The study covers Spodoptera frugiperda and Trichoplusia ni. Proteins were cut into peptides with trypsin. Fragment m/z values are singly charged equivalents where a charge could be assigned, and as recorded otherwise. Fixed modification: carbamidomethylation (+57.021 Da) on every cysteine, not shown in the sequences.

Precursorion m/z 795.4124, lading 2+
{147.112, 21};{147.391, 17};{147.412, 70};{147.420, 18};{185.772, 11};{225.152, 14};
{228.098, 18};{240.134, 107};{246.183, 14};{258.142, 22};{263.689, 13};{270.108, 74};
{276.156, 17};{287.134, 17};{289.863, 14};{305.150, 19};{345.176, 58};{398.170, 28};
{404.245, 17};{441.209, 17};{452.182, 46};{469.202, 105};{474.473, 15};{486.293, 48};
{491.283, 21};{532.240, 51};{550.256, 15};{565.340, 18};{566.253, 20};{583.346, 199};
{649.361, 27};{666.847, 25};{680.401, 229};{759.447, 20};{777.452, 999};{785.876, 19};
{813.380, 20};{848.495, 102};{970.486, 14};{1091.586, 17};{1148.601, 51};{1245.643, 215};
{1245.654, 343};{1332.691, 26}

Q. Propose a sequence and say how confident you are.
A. GSLSPGDQAPPPPLEK (99%)

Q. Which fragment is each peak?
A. y1 = 147.112, b3-H2O = 240.134, b3 = 258.142, internal-PGD = 270.108, y2 = 276.156, b4 = 345.176, internal-PGDQ = 398.170, internal-PGDQA = 469.202, y4 = 486.293, y5-H2O = 565.340, y5 = 583.346, y13++ = 666.847, y6 = 680.401, y7-H2O = 759.447, y7 = 777.452, b9 = 813.380, y8 = 848.495, y10 = 1091.586, y11 = 1148.601, y12 = 1245.643, y13 = 1332.691